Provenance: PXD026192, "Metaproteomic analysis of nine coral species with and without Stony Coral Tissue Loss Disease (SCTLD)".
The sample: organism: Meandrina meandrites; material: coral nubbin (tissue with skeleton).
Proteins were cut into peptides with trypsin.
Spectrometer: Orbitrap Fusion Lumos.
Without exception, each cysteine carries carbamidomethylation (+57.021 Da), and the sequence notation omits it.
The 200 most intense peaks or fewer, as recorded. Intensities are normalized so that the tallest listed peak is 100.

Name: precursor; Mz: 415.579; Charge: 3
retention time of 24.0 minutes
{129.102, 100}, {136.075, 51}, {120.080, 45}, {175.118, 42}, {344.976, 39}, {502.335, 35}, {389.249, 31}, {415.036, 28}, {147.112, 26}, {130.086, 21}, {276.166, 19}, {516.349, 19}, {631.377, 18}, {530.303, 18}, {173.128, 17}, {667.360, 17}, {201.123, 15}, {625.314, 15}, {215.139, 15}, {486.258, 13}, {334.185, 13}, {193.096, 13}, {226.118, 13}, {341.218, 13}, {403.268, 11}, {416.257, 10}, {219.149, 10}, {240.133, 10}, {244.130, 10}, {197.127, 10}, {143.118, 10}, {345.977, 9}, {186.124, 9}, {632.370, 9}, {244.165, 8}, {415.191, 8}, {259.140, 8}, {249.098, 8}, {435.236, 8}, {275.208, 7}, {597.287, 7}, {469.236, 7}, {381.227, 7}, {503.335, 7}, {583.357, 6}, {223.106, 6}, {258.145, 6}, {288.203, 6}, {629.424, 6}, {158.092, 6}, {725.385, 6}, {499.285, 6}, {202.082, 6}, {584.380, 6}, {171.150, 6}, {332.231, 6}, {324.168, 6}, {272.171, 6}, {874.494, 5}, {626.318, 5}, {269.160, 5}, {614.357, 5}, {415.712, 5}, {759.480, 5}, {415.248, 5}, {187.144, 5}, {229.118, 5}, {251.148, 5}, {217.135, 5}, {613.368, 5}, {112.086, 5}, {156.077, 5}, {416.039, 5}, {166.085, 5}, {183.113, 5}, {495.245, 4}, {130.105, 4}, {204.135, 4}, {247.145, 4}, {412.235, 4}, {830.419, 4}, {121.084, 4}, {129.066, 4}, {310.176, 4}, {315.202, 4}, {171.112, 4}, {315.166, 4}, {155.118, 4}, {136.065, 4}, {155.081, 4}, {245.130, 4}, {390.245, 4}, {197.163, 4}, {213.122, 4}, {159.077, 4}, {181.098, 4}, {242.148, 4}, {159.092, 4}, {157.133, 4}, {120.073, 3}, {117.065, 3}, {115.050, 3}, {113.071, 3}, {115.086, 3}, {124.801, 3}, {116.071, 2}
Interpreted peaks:
- y1, 175.118
- y2, 276.166
- y3, 389.249
- y4, 502.335
- y5, 631.377
- y6, 759.480
- y7, 874.494
- b2, 258.145
- b4, 486.258
- b5, 614.357
- y1-NH3, 158.092
- y2-NH3, 259.140
- y3-H2O++, 186.124
- y5-H2O, 613.368
- b2-H2O, 240.133
- b4-NH3, 469.236
- b6-H2O, 725.385
- Imm-R-NH3, 112.086
- y4 isotope, 503.335
What it could be:
1. KELDKEIITR (99%)
Matched intensity: 22%
Bond coverage: 8 of 9
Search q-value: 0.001